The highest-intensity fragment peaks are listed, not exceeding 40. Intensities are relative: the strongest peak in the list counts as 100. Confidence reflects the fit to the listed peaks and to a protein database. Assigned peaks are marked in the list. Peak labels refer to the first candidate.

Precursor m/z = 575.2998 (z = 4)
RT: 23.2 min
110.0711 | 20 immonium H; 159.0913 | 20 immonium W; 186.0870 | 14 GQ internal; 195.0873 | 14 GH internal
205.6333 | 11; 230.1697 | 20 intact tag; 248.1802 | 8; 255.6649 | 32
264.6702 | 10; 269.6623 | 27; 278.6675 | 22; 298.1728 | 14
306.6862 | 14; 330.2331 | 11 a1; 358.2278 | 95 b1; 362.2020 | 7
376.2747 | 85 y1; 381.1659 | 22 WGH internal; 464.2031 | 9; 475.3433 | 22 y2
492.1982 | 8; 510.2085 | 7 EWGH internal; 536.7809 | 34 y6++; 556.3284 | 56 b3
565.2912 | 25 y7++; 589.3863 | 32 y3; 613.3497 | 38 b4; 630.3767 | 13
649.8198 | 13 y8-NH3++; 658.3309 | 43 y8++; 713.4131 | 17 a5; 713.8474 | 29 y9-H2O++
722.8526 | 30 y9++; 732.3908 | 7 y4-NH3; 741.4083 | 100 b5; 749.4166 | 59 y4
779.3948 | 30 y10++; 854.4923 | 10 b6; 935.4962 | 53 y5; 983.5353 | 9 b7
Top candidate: (+229.16)-QPTGQLEWGHWC(+57.02)NVK(+229.16) (0.99)
Mass error: -3.5 ppm
Intensity explained: 84%
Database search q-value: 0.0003
From protein: Glucanase (CTHT_0050750, G0SD43)
Neutral mass: 2297.170 Da

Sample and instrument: Derived from Thermochaetoides thermophila. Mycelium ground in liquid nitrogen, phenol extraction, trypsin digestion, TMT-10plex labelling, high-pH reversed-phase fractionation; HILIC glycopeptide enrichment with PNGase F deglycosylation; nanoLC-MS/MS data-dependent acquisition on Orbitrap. Conditions of this sample: strain: CGMCC 3.17990; material: mycelium; medium: CCM medium; time: 3 days growth; temperature: 30, 50 and 55 °C mixed in one TMT set; fraction: 13. The enzyme used for digestion was trypsin. Peptides were fragmented with HCD and the spectra were recorded on Q Exactive Plus.